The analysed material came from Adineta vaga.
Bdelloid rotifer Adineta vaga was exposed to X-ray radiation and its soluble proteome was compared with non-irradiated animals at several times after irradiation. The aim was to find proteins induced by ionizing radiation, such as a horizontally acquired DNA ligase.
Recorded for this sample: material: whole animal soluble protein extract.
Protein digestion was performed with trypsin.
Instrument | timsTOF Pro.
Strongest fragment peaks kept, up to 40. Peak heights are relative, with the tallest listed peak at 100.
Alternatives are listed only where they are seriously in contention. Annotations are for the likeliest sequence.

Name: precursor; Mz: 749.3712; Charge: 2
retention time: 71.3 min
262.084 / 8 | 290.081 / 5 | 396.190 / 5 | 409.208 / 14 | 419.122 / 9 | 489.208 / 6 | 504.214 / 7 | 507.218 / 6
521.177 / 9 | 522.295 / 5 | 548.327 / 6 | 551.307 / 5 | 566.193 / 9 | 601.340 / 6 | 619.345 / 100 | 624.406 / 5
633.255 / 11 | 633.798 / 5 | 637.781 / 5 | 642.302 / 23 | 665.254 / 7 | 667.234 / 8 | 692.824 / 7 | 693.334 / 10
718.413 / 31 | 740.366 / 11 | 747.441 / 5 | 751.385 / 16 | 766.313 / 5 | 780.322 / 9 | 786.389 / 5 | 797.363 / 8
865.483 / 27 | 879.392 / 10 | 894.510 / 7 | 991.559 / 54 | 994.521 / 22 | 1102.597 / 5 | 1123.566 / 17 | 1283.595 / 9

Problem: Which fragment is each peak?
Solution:
y3 +FDK 409.208
y4 +L 522.295
y5 +P 619.345
y6 +V 718.413
y7 +F 865.483
y8 +E 994.521
y9 +E 1123.566
y10 +C[Carbamidomethyl] 1283.595
y10²⁺ 642.302
y11²⁺ +T 692.824
b4 504.214
b5 +E 633.255
b6 +F 780.322
b7 +V 879.392
y5-H2O 601.340
prec-H2O²⁺ 740.366
int(TC[Carbamidomethyl]) 262.084
int(C[Carbamidomethyl]E) 290.081
int(C[Carbamidomethyl]EE) 419.122
int(C[Carbamidomethyl]EEF) 566.193

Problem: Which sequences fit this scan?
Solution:
1. ITC[Carbamidomethyl]EEFVPLFDK | 0.99

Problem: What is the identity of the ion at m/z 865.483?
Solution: The signal at m/z 865.483 is annotated y7: the last 7 residues (FVPLFDK), charge 1+.

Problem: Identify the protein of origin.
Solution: Tubulin--tyrosine ligase-like protein 12 SET-like domain-containing protein (EDS130_LOCUS26859, A0A814YJI9, Adineta ricciae), residues 508 to 519 (not unique: other genes encoding it, 1).

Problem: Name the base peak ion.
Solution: The ion observed at m/z 619.345 is y5. It represents the last 5 residues (PLFDK), charge 1+.